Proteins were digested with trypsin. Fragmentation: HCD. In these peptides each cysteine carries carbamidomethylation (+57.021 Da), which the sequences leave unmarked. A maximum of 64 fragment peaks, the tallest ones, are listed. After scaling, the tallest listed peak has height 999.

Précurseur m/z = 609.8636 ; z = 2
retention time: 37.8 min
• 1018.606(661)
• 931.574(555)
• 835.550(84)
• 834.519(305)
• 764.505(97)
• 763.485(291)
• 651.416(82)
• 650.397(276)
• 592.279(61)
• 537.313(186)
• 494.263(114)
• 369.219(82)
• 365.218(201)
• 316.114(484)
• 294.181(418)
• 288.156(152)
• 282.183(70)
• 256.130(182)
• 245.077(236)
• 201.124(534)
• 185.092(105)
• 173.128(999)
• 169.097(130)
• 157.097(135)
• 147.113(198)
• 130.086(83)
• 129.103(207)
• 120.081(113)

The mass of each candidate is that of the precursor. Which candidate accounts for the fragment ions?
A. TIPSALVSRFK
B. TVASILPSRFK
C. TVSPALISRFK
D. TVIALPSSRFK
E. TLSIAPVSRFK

C, i.e. TVSPALISRFK.

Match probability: 99%
Assignments: 120.08 -> imm(F), 129.10 -> y1-H2O, 130.09 -> y1-NH3, 147.11 -> y1, 157.10 -> int. SP-CO, 169.10 -> int. PA, 173.13 -> a2, 185.09 -> int. SP, 201.12 -> b2, 256.13 -> int. SPA, 282.18 -> int. PAL, 288.16 -> b3, 294.18 -> y2, 537.31 -> y4, 650.40 -> y5, 763.49 -> y6, 834.52 -> y7, 931.57 -> y8, 1018.61 -> y9